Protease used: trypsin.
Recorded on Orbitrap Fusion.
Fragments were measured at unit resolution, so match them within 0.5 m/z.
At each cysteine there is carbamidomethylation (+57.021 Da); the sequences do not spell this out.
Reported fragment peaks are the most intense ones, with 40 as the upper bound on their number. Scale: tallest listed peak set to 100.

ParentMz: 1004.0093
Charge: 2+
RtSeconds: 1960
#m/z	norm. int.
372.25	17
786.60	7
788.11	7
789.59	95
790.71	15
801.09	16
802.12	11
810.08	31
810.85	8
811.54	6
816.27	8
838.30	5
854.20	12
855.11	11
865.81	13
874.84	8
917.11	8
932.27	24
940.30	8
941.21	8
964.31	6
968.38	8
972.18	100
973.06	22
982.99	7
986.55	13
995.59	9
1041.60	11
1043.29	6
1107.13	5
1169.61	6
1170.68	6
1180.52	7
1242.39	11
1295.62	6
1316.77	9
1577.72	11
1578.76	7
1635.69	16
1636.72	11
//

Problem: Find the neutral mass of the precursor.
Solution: 2006.004 Da [(m/z − 1.00728) × 2].

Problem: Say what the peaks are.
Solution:
372.25,y4
811.54,y8
1041.60,y10 +TE
1169.61,y11 +K
1316.77,y12 +F
968.38,y17 2+
838.30,b7
1295.62,b11
1635.69,b14 +NIL
1636.72,b14 iso1

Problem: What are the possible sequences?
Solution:
#1 ALDM(+15.99)EDFKTEVNILPGAK - 99%